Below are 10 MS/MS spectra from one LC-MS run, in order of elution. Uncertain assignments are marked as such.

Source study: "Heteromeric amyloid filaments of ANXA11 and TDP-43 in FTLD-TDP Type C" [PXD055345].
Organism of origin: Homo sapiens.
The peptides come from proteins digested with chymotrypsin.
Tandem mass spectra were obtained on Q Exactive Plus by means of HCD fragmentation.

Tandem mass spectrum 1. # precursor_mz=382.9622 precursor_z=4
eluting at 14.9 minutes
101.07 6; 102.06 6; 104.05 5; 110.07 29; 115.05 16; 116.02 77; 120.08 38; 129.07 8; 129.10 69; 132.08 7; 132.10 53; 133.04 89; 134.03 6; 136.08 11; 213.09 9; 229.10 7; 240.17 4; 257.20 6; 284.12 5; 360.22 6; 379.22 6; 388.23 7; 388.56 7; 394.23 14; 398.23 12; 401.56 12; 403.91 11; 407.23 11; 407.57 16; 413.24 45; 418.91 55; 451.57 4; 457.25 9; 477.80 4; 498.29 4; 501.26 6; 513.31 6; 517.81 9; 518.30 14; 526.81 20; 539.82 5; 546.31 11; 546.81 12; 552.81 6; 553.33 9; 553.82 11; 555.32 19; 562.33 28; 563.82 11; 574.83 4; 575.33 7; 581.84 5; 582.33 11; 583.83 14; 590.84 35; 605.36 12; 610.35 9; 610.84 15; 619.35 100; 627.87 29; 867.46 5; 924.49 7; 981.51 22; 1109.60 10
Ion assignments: 132.10 -> y1+, 257.20 -> b2+, 129.10 -> b2++, 526.81 -> b9++, 562.33 -> b10++, 590.84 -> b11++, 394.23 -> b11+++, 619.35 -> b12++, 413.24 -> b12+++, 240.17 -> b2-NH3+, 517.81 -> b9-H2O++, 518.30 -> b9-NH3++, 553.33 -> b10-H2O++, 553.82 -> b10-NH3++, 581.84 -> b11-H2O++, 582.33 -> b11-NH3++, 610.35 -> b12-H2O++, 610.84 -> b12-NH3++, 101.07 -> internal-AG-CO, 115.05 -> internal-GG, 129.07 -> internal-AG, 213.09 -> internal-PD, 284.12 -> internal-APD, 513.31 -> internal-KVER, 102.06 -> Imm-E, 133.04 -> Imm-C(cam)
Proposed sequence: KKVERKAPDAGGC(cam)L
ID confidence: 0.90
Source protein: Fibrinogen beta chain (FGB, P02675)
Residues: 83-96
Taxon: Homo sapiens

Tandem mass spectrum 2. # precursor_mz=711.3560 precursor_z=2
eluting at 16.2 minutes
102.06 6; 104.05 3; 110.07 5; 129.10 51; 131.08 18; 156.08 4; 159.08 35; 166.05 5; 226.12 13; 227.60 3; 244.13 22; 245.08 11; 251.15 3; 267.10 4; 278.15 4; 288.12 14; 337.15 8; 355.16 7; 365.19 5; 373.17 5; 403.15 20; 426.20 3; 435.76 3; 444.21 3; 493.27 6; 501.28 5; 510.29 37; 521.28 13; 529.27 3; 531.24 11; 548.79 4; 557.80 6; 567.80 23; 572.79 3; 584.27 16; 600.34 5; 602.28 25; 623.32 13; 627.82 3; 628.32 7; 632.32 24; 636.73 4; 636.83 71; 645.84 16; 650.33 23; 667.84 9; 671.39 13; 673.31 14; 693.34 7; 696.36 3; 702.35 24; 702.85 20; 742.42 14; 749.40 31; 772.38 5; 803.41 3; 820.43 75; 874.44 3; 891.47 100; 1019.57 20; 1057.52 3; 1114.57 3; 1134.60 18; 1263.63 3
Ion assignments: 278.15 -> y2+, 365.19 -> y3+, 521.28 -> y4+, 650.33 -> y5+, 749.40 -> y6+, 820.43 -> y7+, 891.47 -> y8+, 1019.57 -> y9+, 510.29 -> y9++, 1134.60 -> y10+, 567.80 -> y10++, 1263.63 -> y11+, 632.32 -> y11++, 667.84 -> y12++, 159.08 -> b2+, 288.12 -> b3+, 403.15 -> b4+, 531.24 -> b5+, 602.28 -> b6+, 673.31 -> b7+, 772.38 -> b8+, 1057.52 -> b10+, 529.27 -> b10++, 572.79 -> b11++, 636.83 -> b12++, 803.41 -> y7-NH3+, 874.44 -> y8-NH3+, 501.28 -> y9-H2O++, 623.32 -> y11-H2O++, 584.27 -> b6-H2O+, 627.82 -> b12-H2O++, 628.32 -> b12-NH3++, 131.08 -> a2+, 702.35 -> p-H2O++, 702.85 -> p-NH3++, 244.13 -> internal-DK, 245.08 -> internal-ED, 355.16 -> internal-EDK-H2O, 373.17 -> internal-EDK, 444.21 -> internal-AEDK, 102.06 -> Imm-E, 104.05 -> Imm-M
Proposed sequence: SAEDKAAVERSKM
ID confidence: 0.99

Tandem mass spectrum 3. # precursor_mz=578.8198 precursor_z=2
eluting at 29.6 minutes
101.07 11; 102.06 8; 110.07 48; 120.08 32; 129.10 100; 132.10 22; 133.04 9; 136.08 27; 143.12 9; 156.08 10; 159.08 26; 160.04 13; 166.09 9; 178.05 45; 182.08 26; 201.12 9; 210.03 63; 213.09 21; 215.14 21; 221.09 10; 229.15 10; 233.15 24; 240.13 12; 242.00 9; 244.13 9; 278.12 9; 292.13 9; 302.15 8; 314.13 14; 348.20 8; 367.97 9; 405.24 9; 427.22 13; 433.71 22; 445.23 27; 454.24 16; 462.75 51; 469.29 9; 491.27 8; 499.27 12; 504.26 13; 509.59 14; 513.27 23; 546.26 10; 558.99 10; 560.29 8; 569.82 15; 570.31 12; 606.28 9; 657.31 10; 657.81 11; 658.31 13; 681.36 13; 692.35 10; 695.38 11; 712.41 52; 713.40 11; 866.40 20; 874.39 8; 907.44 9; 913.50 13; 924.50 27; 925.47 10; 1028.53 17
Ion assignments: 132.10 -> y1+, 233.15 -> y2+, 445.23 -> y4+, 913.50 -> y8+, 1028.53 -> y9+, 244.13 -> b2+, 712.41 -> b6+, 405.24 -> b7++, 924.50 -> b8+, 462.75 -> b8++, 513.27 -> b9++, 215.14 -> y2-H2O+, 427.22 -> y4-H2O+, 695.38 -> b6-NH3+, 348.20 -> b6-NH3++, 454.24 -> b8-NH3++, 504.26 -> b9-H2O++, 569.82 -> p-H2O++, 570.31 -> p-NH3++, 314.13 -> internal-PDT, 469.29 -> internal-LRAQ, 101.07 -> Imm-Q
Proposed sequence: KDLRAQPDTL
ID confidence: 0.99
Source protein: Rho-related GTP-binding protein RhoG (RHOG, P84095)
Residues: 117-126
Taxon: Homo sapiens

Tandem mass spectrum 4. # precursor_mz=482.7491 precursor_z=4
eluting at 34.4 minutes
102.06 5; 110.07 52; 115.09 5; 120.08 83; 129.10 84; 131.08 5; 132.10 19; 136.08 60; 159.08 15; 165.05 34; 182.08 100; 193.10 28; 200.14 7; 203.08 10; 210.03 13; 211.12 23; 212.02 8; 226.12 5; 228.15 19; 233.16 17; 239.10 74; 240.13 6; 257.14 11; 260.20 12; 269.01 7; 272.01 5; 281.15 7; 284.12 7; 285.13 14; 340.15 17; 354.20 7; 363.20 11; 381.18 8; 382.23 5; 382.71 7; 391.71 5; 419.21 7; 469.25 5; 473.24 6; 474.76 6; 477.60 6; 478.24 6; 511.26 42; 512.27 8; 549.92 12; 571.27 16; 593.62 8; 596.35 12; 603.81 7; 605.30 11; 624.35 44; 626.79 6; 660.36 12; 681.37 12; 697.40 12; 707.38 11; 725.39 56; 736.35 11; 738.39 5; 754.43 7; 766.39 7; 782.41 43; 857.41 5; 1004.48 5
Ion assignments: 132.10 -> y1+, 260.20 -> y2+, 285.13 -> b2+, 571.27 -> b9++, 381.18 -> b9+++, 257.14 -> a2+, 478.24 -> p-NH3++++, 102.06 -> Imm-E, 110.07 -> Imm-H, 120.08 -> Imm-F
Proposed sequence: HFEVNDRKDPQETAKL selected as M+1
ID confidence: 0.70

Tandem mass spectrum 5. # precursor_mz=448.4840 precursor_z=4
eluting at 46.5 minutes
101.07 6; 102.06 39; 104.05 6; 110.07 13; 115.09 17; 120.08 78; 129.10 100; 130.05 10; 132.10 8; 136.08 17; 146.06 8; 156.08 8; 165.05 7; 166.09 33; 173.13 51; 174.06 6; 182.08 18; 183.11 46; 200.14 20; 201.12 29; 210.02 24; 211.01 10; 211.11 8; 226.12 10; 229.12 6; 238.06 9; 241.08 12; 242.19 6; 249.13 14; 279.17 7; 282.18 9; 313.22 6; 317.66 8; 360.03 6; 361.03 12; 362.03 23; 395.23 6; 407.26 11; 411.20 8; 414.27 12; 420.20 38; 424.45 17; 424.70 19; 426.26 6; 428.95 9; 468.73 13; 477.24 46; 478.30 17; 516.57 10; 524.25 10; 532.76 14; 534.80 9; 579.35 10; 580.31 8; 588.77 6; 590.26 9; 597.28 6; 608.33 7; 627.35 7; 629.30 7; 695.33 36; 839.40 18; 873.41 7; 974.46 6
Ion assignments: 166.09 -> y1+, 279.17 -> y2+, 407.26 -> y3+, 478.30 -> y4+, 579.35 -> y5+, 229.12 -> b2+, 211.11 -> b2-H2O+, 839.40 -> b7-H2O+, 420.20 -> b7-H2O++, 468.73 -> b8-H2O++, 532.76 -> b9-H2O++, 597.28 -> b10-H2O++, 102.06 -> a1+, 201.12 -> a2+, 313.22 -> internal-AKL, 414.27 -> internal-TAKL, 101.07 -> Imm-Q, 120.08 -> Imm-F
Proposed sequence: EVNDRKDPQETAKLF selected as M+1
ID confidence: 0.90
Source protein: Major vault protein (MVP, Q14764)
Residues: 548-562
Taxon: Homo sapiens

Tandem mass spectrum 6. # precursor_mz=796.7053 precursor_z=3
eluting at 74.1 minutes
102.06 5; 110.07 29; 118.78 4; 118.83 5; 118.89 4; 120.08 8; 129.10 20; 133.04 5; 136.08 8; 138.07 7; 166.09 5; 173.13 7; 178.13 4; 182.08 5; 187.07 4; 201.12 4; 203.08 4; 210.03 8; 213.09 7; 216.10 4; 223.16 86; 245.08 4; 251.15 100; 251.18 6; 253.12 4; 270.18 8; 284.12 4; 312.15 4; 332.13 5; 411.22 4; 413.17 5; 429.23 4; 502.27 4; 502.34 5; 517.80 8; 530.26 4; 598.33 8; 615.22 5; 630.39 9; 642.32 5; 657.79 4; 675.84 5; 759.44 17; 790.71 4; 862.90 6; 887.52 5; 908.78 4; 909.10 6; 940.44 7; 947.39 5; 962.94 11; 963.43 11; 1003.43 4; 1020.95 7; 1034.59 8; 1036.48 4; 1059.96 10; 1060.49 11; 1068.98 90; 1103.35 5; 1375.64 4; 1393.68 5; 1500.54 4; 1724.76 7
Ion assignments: 502.34 -> y4+, 630.39 -> y5+, 759.44 -> y6+, 887.52 -> y7+, 1034.59 -> y8+, 517.80 -> y8++, 1393.68 -> y11+, 862.90 -> y14++, 962.94 -> y16++, 1068.98 -> y18++, 251.15 -> b2+, 1059.96 -> y18-H2O++, 223.16 -> a2+, 187.07 -> internal-DA, 213.09 -> internal-PD, 245.08 -> internal-DE, 284.12 -> internal-PDA, 413.17 -> internal-PDAE, 615.22 -> internal-PDAESD, 102.06 -> Imm-E, 110.07 -> Imm-H, 120.08 -> Imm-F
Proposed sequence: HLPDAESDEDEDFKEQTRLL selected as M+1
ID confidence: 0.90
Source protein: Septin-2 (SEPTIN2, Q15019)
Residues: 212-231
Taxon: Homo sapiens

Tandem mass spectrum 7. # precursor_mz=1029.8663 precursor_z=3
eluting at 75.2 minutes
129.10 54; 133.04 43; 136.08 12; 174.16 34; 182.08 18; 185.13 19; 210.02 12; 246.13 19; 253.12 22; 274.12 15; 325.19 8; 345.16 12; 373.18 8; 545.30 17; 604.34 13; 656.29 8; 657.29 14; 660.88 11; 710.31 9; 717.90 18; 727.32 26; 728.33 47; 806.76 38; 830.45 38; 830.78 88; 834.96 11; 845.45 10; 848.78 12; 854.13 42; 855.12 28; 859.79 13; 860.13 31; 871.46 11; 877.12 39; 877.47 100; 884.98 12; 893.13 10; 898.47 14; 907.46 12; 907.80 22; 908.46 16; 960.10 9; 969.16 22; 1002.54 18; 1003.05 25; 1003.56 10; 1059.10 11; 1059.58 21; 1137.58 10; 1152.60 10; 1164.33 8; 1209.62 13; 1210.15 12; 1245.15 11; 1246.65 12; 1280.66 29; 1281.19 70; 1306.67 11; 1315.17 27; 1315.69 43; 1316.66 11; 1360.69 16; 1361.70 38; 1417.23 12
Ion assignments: 182.08 -> y1+, 253.12 -> y2+, 545.30 -> b5+, 604.34 -> b11++, 660.88 -> b12++, 717.90 -> b13++, 834.96 -> b15++, 1002.54 -> b18++, 1059.10 -> b19++, 1209.62 -> b22++, 1245.15 -> b23++, 1280.66 -> b24++, 1360.69 -> b25++, 1417.23 -> b26++, 133.04 -> Imm-C(cam), 136.08 -> Imm-Y, 1003.05 -> b18++ isotope
Proposed sequence: SKNSKPIHTTILNPHVHVIGEDAAC(cam)IAY selected as M+2
ID confidence: 0.90
Source protein: Calcium/calmodulin-dependent protein kinase type II subunit gamma (CAMK2G, Q13555)
Residues: 484-511
Taxon: Homo sapiens

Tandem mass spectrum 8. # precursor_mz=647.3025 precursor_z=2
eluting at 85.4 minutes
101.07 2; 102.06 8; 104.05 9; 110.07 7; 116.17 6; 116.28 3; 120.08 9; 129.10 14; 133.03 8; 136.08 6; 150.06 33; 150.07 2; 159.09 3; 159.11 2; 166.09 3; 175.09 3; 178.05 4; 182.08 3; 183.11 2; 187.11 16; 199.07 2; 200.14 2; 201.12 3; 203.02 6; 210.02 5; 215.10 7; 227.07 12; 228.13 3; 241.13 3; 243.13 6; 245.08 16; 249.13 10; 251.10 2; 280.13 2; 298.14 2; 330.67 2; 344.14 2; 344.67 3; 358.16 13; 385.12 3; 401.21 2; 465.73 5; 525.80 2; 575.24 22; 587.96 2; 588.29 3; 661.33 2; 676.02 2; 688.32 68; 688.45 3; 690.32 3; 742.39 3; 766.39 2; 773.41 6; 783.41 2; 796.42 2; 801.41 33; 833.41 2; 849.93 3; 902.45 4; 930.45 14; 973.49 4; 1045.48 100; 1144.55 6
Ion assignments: 150.06 -> y1+, 249.13 -> y2+, 575.24 -> b5+, 688.32 -> b6+, 344.67 -> b6++, 801.41 -> b7+, 401.21 -> b7++, 930.45 -> b8+, 465.73 -> b8++, 1045.48 -> b9+, 1144.55 -> b10+, 241.13 -> b2-NH3+, 773.41 -> a7+, 187.11 -> internal-DV-CO, 215.10 -> internal-DV, 227.07 -> internal-ED-H2O, 243.13 -> internal-IE, 245.08 -> internal-ED, 344.14 -> internal-EDV, 358.16 -> internal-IED, 102.06 -> Imm-E, 104.05 -> Imm-M
Proposed sequence: TRDSDIIEDVM
ID confidence: 0.90

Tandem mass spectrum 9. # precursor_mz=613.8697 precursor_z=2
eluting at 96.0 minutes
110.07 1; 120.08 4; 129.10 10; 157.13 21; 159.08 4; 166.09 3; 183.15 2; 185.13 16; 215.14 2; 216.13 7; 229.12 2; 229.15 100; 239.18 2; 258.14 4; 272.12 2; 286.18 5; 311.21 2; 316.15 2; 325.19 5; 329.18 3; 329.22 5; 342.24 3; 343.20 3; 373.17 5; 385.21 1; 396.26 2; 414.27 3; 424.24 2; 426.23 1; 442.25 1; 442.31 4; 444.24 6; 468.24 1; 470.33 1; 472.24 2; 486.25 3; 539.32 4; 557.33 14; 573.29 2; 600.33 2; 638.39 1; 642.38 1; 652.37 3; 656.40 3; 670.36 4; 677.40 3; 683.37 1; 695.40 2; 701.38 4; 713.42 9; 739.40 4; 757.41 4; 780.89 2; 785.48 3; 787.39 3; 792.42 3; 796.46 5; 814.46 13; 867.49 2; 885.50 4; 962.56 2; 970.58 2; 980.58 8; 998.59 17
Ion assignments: 229.15 -> y2+, 342.24 -> y3+, 470.33 -> y4+, 785.48 -> y7+, 185.13 -> b2+, 286.18 -> b3+, 343.20 -> b4+, 757.41 -> b8+, 885.50 -> b9+, 998.59 -> b10+, 325.19 -> b4-H2O+, 652.37 -> b7-H2O+, 739.40 -> b8-H2O+, 867.49 -> b9-H2O+, 980.58 -> b10-H2O+, 157.13 -> a2+, 159.08 -> internal-TG, 215.14 -> internal-LT, 216.13 -> internal-SK, 229.12 -> internal-DL, 258.14 -> internal-TGV, 272.12 -> internal-GVD, 311.21 -> internal-LSK-H2O, 316.15 -> internal-DLS, 329.22 -> internal-LSK, 373.17 -> internal-TGVD, 385.21 -> internal-GVDL, 444.24 -> internal-DLSK
Proposed sequence: ALTGVDLSKIPL
ID confidence: 0.99
Source protein: Flotillin-2 (FLOT2, Q14254)
Residues: 408-419
Taxon: Homo sapiens

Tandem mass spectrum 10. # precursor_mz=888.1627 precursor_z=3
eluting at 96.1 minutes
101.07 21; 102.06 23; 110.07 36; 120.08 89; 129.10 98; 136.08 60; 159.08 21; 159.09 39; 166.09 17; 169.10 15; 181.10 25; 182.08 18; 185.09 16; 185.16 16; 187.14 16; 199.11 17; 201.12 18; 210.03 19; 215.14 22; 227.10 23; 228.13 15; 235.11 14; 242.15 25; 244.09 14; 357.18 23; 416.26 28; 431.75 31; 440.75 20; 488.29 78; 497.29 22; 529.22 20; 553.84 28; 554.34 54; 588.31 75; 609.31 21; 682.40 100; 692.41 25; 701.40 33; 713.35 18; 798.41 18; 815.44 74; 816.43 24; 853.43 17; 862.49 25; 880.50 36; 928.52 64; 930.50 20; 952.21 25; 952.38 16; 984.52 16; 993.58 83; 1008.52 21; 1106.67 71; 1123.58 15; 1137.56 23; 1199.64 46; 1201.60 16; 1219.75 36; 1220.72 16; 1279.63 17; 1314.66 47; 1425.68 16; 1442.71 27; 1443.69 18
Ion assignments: 416.26 -> y3+, 588.31 -> y5+, 701.40 -> y6+, 815.44 -> y7+, 928.52 -> y8+, 1199.64 -> y11+, 1314.66 -> y12+, 1442.71 -> y13+, 554.34 -> b5+, 682.40 -> b6+, 880.50 -> b8+, 440.75 -> b8++, 993.58 -> b9+, 497.29 -> b9++, 1106.67 -> b10+, 553.84 -> b10++, 1219.75 -> b11+, 242.15 -> y2-H2O+, 798.41 -> y7-NH3+, 713.35 -> y13-NH3++, 120.08 -> b2-NH3++, 862.49 -> b8-H2O+, 431.75 -> b8-H2O++, 488.29 -> b9-H2O++, 181.10 -> internal-PT-H2O, 187.14 -> internal-TL-CO, 199.11 -> internal-PT, 215.14 -> internal-TL, 228.13 -> internal-VQ, 244.09 -> internal-QD, 357.18 -> internal-LQD, 101.07 -> Imm-Q
Proposed sequence: RVQAVQPTLILQDGDVINLGDRQL selected as M+1
ID confidence: 0.99
Source protein: Acyl-coenzyme A thioesterase MBLAC2 (MBLAC2, Q68D91)
Residues: 139-162
Taxon: Homo sapiens